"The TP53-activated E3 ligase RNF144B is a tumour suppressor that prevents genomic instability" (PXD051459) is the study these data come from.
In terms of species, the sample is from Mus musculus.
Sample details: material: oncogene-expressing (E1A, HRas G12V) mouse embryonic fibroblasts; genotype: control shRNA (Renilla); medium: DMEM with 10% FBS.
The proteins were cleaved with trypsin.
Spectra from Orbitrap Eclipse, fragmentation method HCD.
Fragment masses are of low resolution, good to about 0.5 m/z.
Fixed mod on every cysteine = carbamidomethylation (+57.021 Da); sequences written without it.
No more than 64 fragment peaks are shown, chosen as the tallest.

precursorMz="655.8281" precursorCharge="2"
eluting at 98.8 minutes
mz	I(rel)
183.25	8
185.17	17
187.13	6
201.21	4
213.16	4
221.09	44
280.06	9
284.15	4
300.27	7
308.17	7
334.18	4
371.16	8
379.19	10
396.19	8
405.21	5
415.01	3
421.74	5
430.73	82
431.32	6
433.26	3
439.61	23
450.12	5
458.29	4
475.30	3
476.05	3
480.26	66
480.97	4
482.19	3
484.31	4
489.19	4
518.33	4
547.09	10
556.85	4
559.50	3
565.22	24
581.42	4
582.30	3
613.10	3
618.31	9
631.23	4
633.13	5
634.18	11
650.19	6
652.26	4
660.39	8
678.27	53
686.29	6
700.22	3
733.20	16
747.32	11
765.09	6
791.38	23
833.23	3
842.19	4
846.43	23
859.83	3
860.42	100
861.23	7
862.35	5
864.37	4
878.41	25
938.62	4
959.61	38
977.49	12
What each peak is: 221.09 y2; 334.18 y3; 433.26 y4; 308.17 b2; 379.19 b3; 450.12 b4; 565.22 b5; 678.27 b6; 791.38 b7; 878.41 b8; 977.49 b9; 547.09 b5-18; 660.39 b6-18; 860.42 b8-18; 280.06 a2; 861.23 b8-18+i
Top hit: CFAADIISVLAM (confidence 0.99)
Modified residues: only the fixed ones
Elemental formula: C58H95N13O17S2
Share of listed intensity explained: 42%
Backbone bonds with an ion: 9 of 11
Protein match: 26S proteasome non-ATPase regulatory subunit 2 (Psmd2, Q8VDM4)
Protein positions: 120-131
Taxon: Mus musculus
Precursor neutral mass: 1309.642 Da
Order taken from the database: C1-F2, A11-M12